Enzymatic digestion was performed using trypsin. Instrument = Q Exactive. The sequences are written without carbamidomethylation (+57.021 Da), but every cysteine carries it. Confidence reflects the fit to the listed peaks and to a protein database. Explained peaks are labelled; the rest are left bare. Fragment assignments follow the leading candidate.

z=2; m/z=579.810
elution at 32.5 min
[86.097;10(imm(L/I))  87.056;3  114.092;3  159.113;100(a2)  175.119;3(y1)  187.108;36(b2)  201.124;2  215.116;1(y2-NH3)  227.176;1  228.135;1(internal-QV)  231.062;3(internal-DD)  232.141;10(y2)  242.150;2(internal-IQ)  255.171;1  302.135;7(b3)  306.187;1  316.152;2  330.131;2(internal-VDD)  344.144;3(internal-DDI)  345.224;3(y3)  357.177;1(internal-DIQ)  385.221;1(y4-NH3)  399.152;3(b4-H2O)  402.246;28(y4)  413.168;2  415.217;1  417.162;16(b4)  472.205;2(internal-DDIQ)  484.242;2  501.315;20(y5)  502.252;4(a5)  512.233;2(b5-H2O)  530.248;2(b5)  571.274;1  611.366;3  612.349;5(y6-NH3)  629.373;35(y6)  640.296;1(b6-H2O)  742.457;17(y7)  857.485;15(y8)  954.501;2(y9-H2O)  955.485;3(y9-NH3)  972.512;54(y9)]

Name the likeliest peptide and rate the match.
SVDDIQVGIGR
How sure: 99%

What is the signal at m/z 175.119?
Ion: y1. m/z: 175.119. Corresponds to the last residue (R), charge 1+.